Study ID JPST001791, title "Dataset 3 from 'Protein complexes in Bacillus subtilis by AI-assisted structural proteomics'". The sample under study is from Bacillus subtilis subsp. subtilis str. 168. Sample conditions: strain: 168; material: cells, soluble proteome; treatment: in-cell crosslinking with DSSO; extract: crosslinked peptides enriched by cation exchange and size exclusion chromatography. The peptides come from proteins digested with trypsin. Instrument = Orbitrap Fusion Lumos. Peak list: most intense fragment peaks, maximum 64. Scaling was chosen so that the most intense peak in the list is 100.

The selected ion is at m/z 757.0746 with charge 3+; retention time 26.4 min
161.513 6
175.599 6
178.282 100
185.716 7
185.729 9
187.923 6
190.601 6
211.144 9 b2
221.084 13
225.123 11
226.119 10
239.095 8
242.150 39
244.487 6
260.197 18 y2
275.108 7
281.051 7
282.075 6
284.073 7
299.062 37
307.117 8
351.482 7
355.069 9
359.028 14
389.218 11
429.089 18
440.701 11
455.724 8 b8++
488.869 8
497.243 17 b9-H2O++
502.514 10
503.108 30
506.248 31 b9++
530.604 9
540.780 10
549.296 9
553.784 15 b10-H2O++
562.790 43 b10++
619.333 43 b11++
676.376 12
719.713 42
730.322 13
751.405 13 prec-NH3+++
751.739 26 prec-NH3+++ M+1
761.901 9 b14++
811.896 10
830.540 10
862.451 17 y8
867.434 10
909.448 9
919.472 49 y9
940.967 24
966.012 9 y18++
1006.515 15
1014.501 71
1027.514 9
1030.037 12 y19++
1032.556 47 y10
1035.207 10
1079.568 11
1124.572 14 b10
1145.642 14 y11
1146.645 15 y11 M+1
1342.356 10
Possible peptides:
1. IPQFSAEHTLIIGDSLTADIK, secure
Mods: none
Molecular formula: C102H165N25O33
Mass error: +0.8 ppm
Intensity explained: 37%
Backbone bonds with an ion: 10 of 20
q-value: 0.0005
Protein's organism: Bacillus subtilis
Order not shown by the fragments: I1-P2, F4-H8, S15-D19, I20-K21